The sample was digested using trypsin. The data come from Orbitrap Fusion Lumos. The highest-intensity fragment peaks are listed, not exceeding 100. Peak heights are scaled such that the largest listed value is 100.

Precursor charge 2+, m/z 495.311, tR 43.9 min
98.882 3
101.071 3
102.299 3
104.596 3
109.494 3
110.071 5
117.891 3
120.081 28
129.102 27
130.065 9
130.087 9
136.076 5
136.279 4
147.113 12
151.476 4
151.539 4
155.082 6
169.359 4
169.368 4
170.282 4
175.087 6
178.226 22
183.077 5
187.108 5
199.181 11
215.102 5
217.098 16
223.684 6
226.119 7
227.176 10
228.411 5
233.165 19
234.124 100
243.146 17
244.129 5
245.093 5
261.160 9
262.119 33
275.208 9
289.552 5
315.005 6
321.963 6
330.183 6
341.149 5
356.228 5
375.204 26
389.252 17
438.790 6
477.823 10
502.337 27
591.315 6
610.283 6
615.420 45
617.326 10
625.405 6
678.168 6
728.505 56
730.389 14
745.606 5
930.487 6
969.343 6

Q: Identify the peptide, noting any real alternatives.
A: NFIILNKK 99%

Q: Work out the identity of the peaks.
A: 120.081 is immonium F, 129.102 is y1-H2O, 130.087 is y1-NH3, 147.113 is y1, 199.181 is internal-II-CO, 227.176 is internal-II, 233.165 is internal-FI-CO, 234.124 is a2, 243.146 is internal-NK, 245.093 is b2-NH3, 261.160 is internal-FI, 262.119 is b2, 275.208 is y2, 356.228 is internal-LNK, 375.204 is b3, 389.252 is y3, 502.337 is y4, 615.420 is y5, 728.505 is y6

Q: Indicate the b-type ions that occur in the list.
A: b2 and b3.

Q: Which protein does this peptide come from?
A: nucleoside-diphosphate kinase (PBANKA_0104400, A0A509AAB1), residues 31 to 38 (not unique: other genes encoding it, 1).

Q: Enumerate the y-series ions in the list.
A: y1, y2, y3, y4, y5 and y6.